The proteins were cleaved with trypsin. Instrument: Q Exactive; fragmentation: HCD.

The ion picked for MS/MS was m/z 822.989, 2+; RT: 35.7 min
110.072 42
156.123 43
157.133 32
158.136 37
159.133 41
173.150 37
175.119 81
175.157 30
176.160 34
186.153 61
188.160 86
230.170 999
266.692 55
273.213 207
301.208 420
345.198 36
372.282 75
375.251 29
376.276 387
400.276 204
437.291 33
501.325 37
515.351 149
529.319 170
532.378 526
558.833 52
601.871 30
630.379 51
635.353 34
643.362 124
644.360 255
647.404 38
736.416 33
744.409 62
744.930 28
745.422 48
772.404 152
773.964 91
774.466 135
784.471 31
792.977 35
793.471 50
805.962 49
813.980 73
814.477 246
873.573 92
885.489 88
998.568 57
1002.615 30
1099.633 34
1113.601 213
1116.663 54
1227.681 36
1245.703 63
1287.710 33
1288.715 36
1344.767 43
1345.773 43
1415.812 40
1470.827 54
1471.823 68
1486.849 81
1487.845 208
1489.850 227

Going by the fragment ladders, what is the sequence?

The neutral mass calculated from the precursor m/z 822.989 and charge 2+ is 1643.963 Da.

In the y series, reading runs from the C-terminus and begins at water plus a proton (19.018):
y1 376.276: +357.258 = K(+229.16)
y2 532.378: +156.102 = R
y3 647.404: +115.026 = D
y5 873.573: +226.169 = perhaps L/I + L/I
y6 1002.615: +129.042 = E
y7 1116.663: +114.048 = N
y8 1245.703: +129.040 = E
y9 1344.767: +99.064 = V
Final y -> MH+: 300.20 = A with the terminal +229.16

b series from the N-terminal end, starting value H+ (1.007):
b1 301.208: +300.201 = A with the terminal +229.16
b2 400.276: +99.068 = V
b3 529.319: +129.043 = E
b4 643.362: +114.043 = N
b5 772.404: +129.042 = E
b6 885.489: +113.085 = L/I
b7 998.568: +113.079 = L/I
b8 1113.601: +115.033 = D
Final b -> MH+ less water: 513.36 = a gap, perhaps K(+229.16) + R

The peptide in the match is (+229.16)-AVENELLDRK(+229.16), at 1643.961 Da by calculation. The masses do not tell L from I, so that choice is not read from the ladders.

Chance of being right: 99%
Fragment assignments: 230.17 whole tag, 532.38 y2, 301.21 b1, 376.28 y1, 814.48 precursor-NH3++, 1113.60 b8, 273.21 a1, 400.28 b2, 529.32 b3, 772.40 b5, 515.35 y2-NH3, 643.36 b4, 873.57 y5, 885.49 b6, 372.28 a2, 813.98 precursor-H2O++, 1245.70 y8, 744.41 a5, 998.57 b7, 1116.66 y7, 558.83 y7++, 630.38 y3-NH3, 1345.77 y9 13C, 1344.77 y9, 647.40 y3, 501.33 a3, 1227.68 y8-H2O, 1099.63 y7-NH3, 635.35 b9++, 437.29 y5++, 1002.62 y6